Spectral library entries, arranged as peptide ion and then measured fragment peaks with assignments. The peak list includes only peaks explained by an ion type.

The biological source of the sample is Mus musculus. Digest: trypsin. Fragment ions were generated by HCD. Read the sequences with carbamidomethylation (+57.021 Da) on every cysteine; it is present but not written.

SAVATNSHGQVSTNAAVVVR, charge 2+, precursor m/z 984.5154
mz 110.071 intens 8 = H immonium
mz 159.076 intens 11 = b(2)
mz 175.119 intens 31 = y(1)
mz 258.144 intens 34 = b(3)
mz 274.187 intens 17 = y(2)
mz 329.181 intens 17 = b(4)
mz 373.255 intens 34 = y(3)
mz 412.218 intens 13 = b(5)-18
mz 430.229 intens 9 = b(5)
mz 472.324 intens 12 = y(4)
mz 526.261 intens 10 = b(6)-18
mz 543.360 intens 11 = y(5)
mz 614.397 intens 9 = y(6)
mz 631.304 intens 8 = b(7)
mz 669.367 intens 42 = y(13)^2
mz 712.882 intens 12 = y(14)^2
mz 728.441 intens 9 = y(7)
mz 740.368 intens 16 = a(8)
mz 750.351 intens 15 = b(8)-18
mz 768.362 intens 18 = b(8)
mz 769.904 intens 20 = y(15)^2
mz 811.918 intens 10 = y(16)-17^2
mz 820.427 intens 36 = y(16)^2
mz 825.383 intens 13 = b(9)
mz 829.490 intens 15 = y(8)
mz 846.941 intens 8 = y(17)-18^2
mz 847.437 intens 12 = y(17)-17^2
mz 855.947 intens 41 = y(17)^2
mz 905.482 intens 22 = y(18)^2
mz 916.519 intens 73 = y(9)
mz 953.440 intens 25 = b(10)
mz 975.511 intens 39 = prec-18^2
mz 976.005 intens 85 = prec-17^2
mz 1015.587 intens 42 = y(10)
mz 1052.511 intens 22 = b(11)
mz 1143.648 intens 29 = y(11)
mz 1200.667 intens 100 = y(12)
mz 1240.588 intens 10 = b(13)
mz 1337.726 intens 36 = y(13)
mz 1424.758 intens 27 = y(14)
mz 1538.804 intens 15 = y(15)
mz 1595.784 intens 8 = b(17)
mz 1639.851 intens 9 = y(16)
How sure: very high

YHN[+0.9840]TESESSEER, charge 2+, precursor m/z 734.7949
mz 110.072 intens 24 = H immonium
mz 136.076 intens 4 = Y immonium
mz 157.108 intens 2 = y(1)-18
mz 175.119 intens 12 = y(1)
mz 253.093 intens 10 = HN[+0.9840] internal
mz 273.134 intens 22 = a(2)
mz 301.129 intens 100 = b(2)
mz 304.161 intens 13 = y(2)
mz 354.141 intens 2 = HN[+0.9840]T internal
mz 416.155 intens 10 = b(3)
mz 607.268 intens 9 = y(5)
mz 644.256 intens 12 = y(11)-18^2
mz 653.262 intens 36 = y(11)^2
mz 725.788 intens 8 = prec-18^2
mz 823.343 intens 10 = y(7)
mz 952.383 intens 9 = y(8)
mz 1053.433 intens 25 = y(9)
mz 1150.446 intens 7 = y(10)-18
mz 1151.439 intens 9 = y(10)-17
mz 1168.459 intens 86 = y(10)
How sure: very high

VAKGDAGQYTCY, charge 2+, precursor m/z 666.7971
mz 101.071 intens 14 = Q immonium
mz 133.043 intens 66 = C(cam) immonium
mz 136.076 intens 100 = Y immonium
mz 143.118 intens 18 = a(2)
mz 171.113 intens 13 = b(2)
mz 182.081 intens 39 = y(1)
mz 324.101 intens 35 = y(2)-18
mz 342.111 intens 99 = y(2)
mz 364.189 intens 9 = b(8)^2
mz 372.188 intens 8 = AKGD internal
mz 443.159 intens 12 = y(3)
mz 471.255 intens 11 = b(5)
mz 542.294 intens 11 = b(6)
mz 727.372 intens 36 = b(8)
mz 890.430 intens 14 = b(9)
mz 973.475 intens 13 = b(10)-18
mz 991.480 intens 8 = b(10)
How sure: very high

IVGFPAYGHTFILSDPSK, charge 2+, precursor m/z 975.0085
mz 110.071 intens 37 = H immonium
mz 120.081 intens 63 = F immonium
mz 129.102 intens 67 = y(1)-18
mz 136.076 intens 77 = Y immonium
mz 147.113 intens 25 = y(1)
mz 169.097 intens 22 = PA internal
mz 173.128 intens 14 = LS-28 internal
mz 185.091 intens 13 = PS internal
mz 185.165 intens 72 = a(2)
mz 201.123 intens 20 = LS internal
mz 213.159 intens 72 = b(2)
mz 234.144 intens 16 = y(2)
mz 270.180 intens 81 = b(3)
mz 313.186 intens 16 = y(3)-18
mz 331.197 intens 100 = y(3)
mz 526.243 intens 13 = PAYGH internal
mz 533.255 intens 18 = y(5)
mz 646.339 intens 17 = y(6)
mz 759.422 intens 14 = y(7)
mz 766.890 intens 78 = y(14)^2
mz 868.936 intens 12 = y(16)^2
mz 1007.539 intens 17 = y(9)
mz 1201.613 intens 24 = y(11)
mz 1364.683 intens 17 = y(12)
mz 1532.776 intens 51 = y(14)
How sure: very high

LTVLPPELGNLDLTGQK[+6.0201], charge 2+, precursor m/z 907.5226
mz 101.071 intens 11 = Q immonium
mz 135.122 intens 16 = y(1)-18
mz 153.133 intens 9 = y(1)
mz 159.076 intens 6 = TG internal
mz 173.128 intens 13 = TV-28 internal
mz 183.149 intens 10 = LP-28 internal
mz 187.144 intens 10 = a(2)
mz 197.128 intens 32 = b(2)-18
mz 201.123 intens 20 = TV internal
mz 211.144 intens 7 = LP internal
mz 215.139 intens 22 = b(2)
mz 227.102 intens 7 = PE internal
mz 228.134 intens 7 = NL internal
mz 229.118 intens 5 = LD internal
mz 296.196 intens 100 = b(3)-18
mz 314.207 intens 22 = b(3)
mz 324.154 intens 5 = PPE internal
mz 338.212 intens 6 = y(3)
mz 437.238 intens 5 = LPPE internal
mz 439.265 intens 6 = y(4)
mz 552.345 intens 8 = y(5)
mz 645.853 intens 13 = y(12)^2
mz 694.379 intens 68 = y(13)^2
mz 951.519 intens 11 = y(9)
mz 1064.604 intens 7 = y(10)
mz 1290.697 intens 13 = y(12)
mz 1387.753 intens 32 = y(13)
How sure: very high